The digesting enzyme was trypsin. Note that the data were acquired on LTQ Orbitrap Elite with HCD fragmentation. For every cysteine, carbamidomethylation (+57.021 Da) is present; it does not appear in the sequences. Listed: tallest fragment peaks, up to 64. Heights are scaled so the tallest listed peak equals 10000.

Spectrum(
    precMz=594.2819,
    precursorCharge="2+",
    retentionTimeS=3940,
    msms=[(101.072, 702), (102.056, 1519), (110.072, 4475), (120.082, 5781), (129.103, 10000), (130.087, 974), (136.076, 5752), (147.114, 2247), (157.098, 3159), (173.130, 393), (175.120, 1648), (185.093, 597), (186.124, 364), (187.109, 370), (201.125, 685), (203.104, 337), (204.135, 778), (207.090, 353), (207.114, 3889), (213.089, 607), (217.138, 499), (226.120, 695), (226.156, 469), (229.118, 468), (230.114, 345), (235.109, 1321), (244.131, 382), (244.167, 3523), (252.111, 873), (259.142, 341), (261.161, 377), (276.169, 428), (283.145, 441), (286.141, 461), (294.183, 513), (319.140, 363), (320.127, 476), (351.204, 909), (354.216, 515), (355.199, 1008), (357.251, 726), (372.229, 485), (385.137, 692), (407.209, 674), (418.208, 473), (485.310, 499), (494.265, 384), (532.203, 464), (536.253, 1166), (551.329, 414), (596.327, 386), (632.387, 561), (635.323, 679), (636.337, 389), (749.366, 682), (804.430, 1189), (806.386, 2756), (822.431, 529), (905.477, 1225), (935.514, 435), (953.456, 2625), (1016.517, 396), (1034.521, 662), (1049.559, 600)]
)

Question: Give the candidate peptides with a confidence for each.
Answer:
#1 AYFGNVEMTR (99%)

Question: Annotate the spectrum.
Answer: immonium E (102.056), immonium F (120.082), immonium Y (136.076), y1 (175.120), a2 (207.114), b2 (235.109), y2-NH3 (259.142), y2 (276.169), internal FGN (319.140), y3 (407.209), y4 (536.253), y5 (635.323), y6 (749.366), y7 (806.386), y8 (953.456)

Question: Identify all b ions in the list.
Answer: b2.

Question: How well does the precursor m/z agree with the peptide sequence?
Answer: Theoretical m/z = 594.2793, thus error = +4.3 ppm.

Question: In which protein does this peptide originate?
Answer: ATP-dependent RNA helicase DBP5 (DBP5, Q5AJD0), residues 512 to 521.